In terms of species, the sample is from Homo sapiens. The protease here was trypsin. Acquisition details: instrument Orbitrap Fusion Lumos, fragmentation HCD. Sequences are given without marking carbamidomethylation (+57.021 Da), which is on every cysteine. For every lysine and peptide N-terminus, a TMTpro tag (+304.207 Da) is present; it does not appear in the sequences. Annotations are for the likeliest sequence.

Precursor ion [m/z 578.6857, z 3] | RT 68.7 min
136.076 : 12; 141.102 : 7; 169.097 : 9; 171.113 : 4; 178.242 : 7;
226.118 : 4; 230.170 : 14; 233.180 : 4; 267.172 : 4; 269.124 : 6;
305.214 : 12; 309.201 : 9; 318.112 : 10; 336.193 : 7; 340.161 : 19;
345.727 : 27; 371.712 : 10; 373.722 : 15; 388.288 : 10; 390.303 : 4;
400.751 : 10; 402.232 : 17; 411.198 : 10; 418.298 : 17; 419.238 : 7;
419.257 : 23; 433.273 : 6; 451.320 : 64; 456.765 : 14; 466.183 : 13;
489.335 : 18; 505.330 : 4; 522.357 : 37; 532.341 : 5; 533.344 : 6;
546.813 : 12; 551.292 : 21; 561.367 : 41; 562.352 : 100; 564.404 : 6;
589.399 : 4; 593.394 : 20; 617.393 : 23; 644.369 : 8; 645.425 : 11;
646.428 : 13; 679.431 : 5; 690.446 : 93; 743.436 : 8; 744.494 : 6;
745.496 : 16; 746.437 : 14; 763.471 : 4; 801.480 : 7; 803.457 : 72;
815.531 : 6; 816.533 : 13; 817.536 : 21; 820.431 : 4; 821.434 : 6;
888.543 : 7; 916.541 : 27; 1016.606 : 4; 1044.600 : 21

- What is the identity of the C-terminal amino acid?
  Lysine [K].

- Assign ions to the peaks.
  451.320 = y1, 522.357 = y2, 593.394 = y3, 690.446 = y4, 345.727 = y4 2+, 418.298 = b1, 489.335 = b2, 617.393 = b3, 746.437 = b4, 803.457 = b5, 916.541 = b6, 1044.600 = b7, 505.330 = y2-NH3, 801.480 = y5-NH3, 390.303 = a1, 589.399 = a3, 888.543 = a6, 1016.606 = a7, 141.102 = internal PA-CO, 169.097 = internal PA, 171.113 = internal GL, 226.118 = internal QP, 305.214 = cleaved tag

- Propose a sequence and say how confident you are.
  LAQEGLQPAAK (prob. 0.99)

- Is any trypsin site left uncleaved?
  Count: 0.